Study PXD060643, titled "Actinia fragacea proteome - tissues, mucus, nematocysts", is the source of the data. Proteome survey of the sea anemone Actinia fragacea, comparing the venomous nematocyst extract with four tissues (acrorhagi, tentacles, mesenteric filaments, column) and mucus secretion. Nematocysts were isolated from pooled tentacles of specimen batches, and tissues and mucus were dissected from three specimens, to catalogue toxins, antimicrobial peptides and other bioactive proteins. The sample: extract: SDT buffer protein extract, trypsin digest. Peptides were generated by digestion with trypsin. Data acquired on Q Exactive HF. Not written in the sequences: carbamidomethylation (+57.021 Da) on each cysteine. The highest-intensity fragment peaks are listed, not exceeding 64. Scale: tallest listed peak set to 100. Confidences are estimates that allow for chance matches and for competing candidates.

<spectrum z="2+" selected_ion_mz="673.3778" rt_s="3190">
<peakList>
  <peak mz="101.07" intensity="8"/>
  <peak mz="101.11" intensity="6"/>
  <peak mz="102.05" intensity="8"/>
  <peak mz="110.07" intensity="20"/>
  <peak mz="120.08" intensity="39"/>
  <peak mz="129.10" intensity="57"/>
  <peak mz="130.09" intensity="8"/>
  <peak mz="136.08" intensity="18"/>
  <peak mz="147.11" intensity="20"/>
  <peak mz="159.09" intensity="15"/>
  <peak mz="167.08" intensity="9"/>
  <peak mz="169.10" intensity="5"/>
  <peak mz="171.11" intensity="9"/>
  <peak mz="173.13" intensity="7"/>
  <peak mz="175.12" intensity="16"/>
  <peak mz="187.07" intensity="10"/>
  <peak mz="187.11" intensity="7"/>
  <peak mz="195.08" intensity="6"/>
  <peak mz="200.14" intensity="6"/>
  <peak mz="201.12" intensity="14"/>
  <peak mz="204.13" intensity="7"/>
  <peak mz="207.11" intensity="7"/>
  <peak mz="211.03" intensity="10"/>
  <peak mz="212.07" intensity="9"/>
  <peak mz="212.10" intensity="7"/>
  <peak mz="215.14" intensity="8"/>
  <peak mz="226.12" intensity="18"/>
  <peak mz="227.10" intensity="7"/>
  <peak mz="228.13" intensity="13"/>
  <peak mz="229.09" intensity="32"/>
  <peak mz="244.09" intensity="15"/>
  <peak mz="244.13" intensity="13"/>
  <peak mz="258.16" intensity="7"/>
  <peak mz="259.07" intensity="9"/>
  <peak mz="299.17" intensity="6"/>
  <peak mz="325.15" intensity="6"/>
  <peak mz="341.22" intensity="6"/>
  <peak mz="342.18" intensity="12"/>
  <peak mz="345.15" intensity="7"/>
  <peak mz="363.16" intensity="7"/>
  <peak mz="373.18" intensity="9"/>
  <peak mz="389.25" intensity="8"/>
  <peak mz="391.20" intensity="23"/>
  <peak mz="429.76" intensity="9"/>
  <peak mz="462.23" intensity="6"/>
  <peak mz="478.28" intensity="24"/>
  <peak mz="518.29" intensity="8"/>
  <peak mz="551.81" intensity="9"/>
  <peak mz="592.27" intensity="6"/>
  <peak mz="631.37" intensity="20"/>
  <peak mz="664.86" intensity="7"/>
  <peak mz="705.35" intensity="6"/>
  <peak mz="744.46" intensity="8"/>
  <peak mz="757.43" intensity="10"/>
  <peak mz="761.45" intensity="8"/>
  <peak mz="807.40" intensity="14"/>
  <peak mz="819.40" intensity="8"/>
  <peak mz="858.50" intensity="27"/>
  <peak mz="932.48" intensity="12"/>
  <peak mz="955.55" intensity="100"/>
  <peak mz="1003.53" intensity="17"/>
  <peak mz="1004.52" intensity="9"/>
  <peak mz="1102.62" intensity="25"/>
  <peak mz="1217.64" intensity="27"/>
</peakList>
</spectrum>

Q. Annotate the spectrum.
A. {"y1": 175.12, "y3": 389.25, "y4": 518.29, "y5": 631.37, "y6": 744.46, "y7": 858.50, "y7++": 429.76, "y8": 955.55, "y8++": 478.28, "y9": 1102.62, "y9++": 551.81, "y10": 1217.64, "b2": 244.13, "b3": 391.20, "b2-H2O": 226.12, "b2-NH3": 227.10, "b3-H2O": 373.18, "a1": 101.11, "precursor-NH3++": 664.86, "internal-NI-CO": 200.14, "internal-PN": 212.10, "internal-TL": 215.14, "internal-NI": 228.13, "internal-NIL": 341.22, "E immonium": 102.05, "F immonium": 120.08}

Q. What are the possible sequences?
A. {"KDFPNILETLR": "99%"}

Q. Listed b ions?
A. b2 and b3.